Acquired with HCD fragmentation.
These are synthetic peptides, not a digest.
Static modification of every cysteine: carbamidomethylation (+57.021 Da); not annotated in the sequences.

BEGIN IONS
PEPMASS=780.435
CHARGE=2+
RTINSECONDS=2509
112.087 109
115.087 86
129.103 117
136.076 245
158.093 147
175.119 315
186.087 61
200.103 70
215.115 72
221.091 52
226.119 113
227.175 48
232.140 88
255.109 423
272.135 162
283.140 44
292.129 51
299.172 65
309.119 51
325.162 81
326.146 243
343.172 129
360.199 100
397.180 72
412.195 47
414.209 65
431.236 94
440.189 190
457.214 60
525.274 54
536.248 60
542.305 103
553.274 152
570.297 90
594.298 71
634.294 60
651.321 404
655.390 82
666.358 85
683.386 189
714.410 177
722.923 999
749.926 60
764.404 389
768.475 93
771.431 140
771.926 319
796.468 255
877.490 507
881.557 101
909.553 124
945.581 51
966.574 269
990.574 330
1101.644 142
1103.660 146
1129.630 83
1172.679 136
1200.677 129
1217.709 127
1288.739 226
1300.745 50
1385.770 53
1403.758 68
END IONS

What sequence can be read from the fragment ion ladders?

The 2+ precursor at m/z 780.435 corresponds to a neutral mass of 1558.855 Da.

y ions: C-terminus first, starting mass water plus a proton (19.018):
y1 175.119: +156.101 = R
y2 232.140: +57.021 = G
y3 360.199: +128.059 = Q
y4 431.236: +71.037 = A
y5 594.298: +163.062 = Y
y6 651.321: +57.023 = G
y7 764.404: +113.083 = L/I
y8 877.490: +113.086 = L/I
y9 990.574: +113.084 = L/I
y10 1103.660: +113.086 = L/I
y11 1217.709: +114.049 = N
y12 1288.739: +71.030 = A
From the final y ion to the whole peptide (MH+): 271.12 = perhaps D + R (order unknown)

Start at 1.007 (a proton) and follow the b series from the N-terminus:
b2 272.135: +271.128 = perhaps D + R (order unknown)
b3 343.172: +71.037 = A
b4 457.214: +114.042 = N
b5 570.297: +113.083 = L/I
b6 683.386: +113.089 = L/I
b7 796.468: +113.082 = L/I
b8 909.553: +113.085 = L/I
b9 966.574: +57.021 = G
b10 1129.630: +163.056 = Y
b11 1200.677: +71.047 = A
Step from the last b ion to MH+ less water: 341.18 = residues not identified by this step

What the steps support is [271.128]ANLLLLGYAQGR; they leave the rest open. I and L are not distinguished.

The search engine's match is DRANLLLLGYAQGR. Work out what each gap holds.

DR weighs 271.128, for the gap of 271.128.
Its calculated mass is 1558.858 Da, and the precursor gives 1558.855.

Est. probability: 99%
Peaks accounted for: 112.087 is Imm-R-NH3; 136.076 is Imm-Y; 158.093 is y1-NH3+; 175.119 is y1+; 186.087 is AN internal; 200.103 is AQ internal; 215.115 is y2-NH3+; 221.091 is GY internal; 227.175 is LL internal; 232.140 is y2+; 255.109 is b2-NH3+; 272.135 is b2+; 292.129 is GYA internal; 299.172 is ANL internal; 325.162 is b3-H2O+; 326.146 is b3-NH3+; 343.172 is b3+; 360.199 is y3+; 414.209 is y4-NH3+; 431.236 is y4+; 440.189 is b4-NH3+; 457.214 is b4+; 542.305 is a5+; 553.274 is b5-NH3+; 570.297 is b5+; 594.298 is y5+; 634.294 is y6-NH3+; 651.321 is y6+; 655.390 is a6+; 666.358 is b6-NH3+; 683.386 is b6+; 714.410 is y13-NH3++; 722.923 is y13++; 764.404 is y7+; 768.475 is a7+; 771.431 is prec-H2O++; 771.926 is prec-NH3++; 796.468 is b7+; 877.490 is y8+; 881.557 is a8+; 909.553 is b8+; 966.574 is b9+; 990.574 is y9+; 1101.644 is a10+; 1103.660 is y10+; 1129.630 is b10+; 1172.679 is a11+; 1200.677 is b11+; 1217.709 is y11+; 1288.739 is y12+